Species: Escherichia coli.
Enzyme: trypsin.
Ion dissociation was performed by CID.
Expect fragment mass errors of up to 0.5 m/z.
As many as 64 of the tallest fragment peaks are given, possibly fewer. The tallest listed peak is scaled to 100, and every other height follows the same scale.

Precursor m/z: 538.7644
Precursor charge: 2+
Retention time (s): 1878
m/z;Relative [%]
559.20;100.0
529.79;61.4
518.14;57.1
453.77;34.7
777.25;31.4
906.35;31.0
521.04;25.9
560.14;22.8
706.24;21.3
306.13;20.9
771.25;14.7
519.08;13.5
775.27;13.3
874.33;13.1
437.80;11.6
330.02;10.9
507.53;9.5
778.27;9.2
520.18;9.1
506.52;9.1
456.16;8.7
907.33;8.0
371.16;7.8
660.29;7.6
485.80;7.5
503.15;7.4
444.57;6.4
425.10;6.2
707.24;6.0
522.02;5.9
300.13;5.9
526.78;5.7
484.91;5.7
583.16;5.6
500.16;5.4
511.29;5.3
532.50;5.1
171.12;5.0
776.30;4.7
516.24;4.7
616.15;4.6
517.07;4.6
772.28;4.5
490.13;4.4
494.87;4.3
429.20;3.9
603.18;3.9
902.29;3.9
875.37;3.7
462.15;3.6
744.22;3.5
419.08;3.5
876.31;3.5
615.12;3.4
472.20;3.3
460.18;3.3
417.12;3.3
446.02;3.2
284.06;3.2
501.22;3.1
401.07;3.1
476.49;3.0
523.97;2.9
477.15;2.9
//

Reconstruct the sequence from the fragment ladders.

Precursor m/z 538.7644, charge 2+, neutral mass 1075.514 Da.

y series, read from the C-terminus, starting from water plus a proton (19.018):
y2 306.13: +287.11 = possibly M + R, or T + W (order not shown)
y(n) 462.15: +156.02 = possibly R, or G + V (order not shown)
y(n) 559.20: +97.05 = P
y(n) 706.24: +147.04 = tentatively F, or M(+15.99)
y(n) 777.25: +71.01 = A
y(n) 906.35: +129.10 = E
From the final y ion to the whole peptide (MH+): 170.17 = possibly A + V, or G + L/I (order not shown)

We read the b series from the N-terminus, starting from a proton (1.007):
b2 171.12: +170.11 = possibly A + V, or G + L/I (order not shown)
b3 300.13: +129.01 = E
b4 371.16: +71.03 = A
b5 518.14: +146.98 = tentatively F, or M(+15.99)
b6 615.12: +96.98 = P
b(n) 771.25: +156.13 = possibly R, or G + V (order not shown)
b(n) 902.29: +131.04 = M
What remains between the final b ion and the whole peptide (MH+, less water)? 156.22 = R

So far the sequence reads [gap 170.11]EA[gap 146.98]P[gap 156.13]MR, with masses in place of the unread parts.

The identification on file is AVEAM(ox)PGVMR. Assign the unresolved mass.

AV accounts for the 170.11 gap (calc. 170.106).
M(ox) accounts for the 146.98 gap (calc. 147.035).
GV accounts for the 156.13 gap (calc. 156.090).
The whole peptide comes to 1075.515 Da, against 1075.514 measured.

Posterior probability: 0.99
Peaks accounted for:
y2: 306.13
y4: 462.15
y5: 559.20
y6: 706.24
y7: 777.25
y8: 906.35
y8(2+): 453.77
y9(2+): 503.15
b2: 171.12
b3: 300.13
b4: 371.16
b5: 518.14
b6: 615.12
b8: 771.25
b9: 902.29
b5-H2O: 500.16
a5: 490.13
a9: 874.33
p-H2O(2+): 529.79
b5 M+1: 519.08
y5 M+1: 560.14
y6 M+1: 707.24
b8 M+1: 772.28
y7 M+1: 778.27
y8 M+1: 907.33